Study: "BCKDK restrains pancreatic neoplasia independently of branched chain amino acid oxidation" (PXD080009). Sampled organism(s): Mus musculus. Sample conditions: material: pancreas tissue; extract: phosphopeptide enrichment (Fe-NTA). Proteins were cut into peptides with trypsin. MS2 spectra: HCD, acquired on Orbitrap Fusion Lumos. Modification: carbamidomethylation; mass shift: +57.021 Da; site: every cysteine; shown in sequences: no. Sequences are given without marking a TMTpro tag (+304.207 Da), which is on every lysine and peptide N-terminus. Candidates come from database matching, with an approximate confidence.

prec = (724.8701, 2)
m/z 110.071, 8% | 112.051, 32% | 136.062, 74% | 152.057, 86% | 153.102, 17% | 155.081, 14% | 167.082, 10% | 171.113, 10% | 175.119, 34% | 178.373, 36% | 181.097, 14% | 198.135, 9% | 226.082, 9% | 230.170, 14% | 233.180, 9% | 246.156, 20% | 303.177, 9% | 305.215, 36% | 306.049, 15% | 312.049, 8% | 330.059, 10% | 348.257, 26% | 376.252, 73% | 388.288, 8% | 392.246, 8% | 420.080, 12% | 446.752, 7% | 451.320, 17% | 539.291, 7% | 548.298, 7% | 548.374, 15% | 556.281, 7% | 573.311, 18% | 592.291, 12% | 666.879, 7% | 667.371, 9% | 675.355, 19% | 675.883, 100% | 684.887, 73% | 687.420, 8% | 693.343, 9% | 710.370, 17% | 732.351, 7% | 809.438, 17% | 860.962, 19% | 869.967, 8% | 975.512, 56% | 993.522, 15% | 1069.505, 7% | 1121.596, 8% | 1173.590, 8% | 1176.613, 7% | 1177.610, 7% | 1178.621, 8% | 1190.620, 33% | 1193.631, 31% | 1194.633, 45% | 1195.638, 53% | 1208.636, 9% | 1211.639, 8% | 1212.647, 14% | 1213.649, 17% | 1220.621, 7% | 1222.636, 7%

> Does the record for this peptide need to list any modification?
Yes, namely phosphorylation on S3.

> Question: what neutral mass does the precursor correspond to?
First m/z − 1.00728, then × 2: 1447.726 Da.

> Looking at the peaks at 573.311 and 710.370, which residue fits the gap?
Gap 137.059: histidine (H), residue mass 137.059.

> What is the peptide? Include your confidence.
APS(ph)VHGGAGGVR
Estimated probability: 0.99

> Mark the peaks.
175.119,y1
573.311,y7
710.370,y8
809.438,y9
376.252,b1
556.281,y7-17
693.343,y8-17
975.512,y11-98
446.752,b7-98(2+)
539.291,b10-98(2+)
348.257,a1
675.883,precursor-98(2+)
110.071,imm(H)
305.215,cleaved tag

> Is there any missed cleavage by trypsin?
No, none.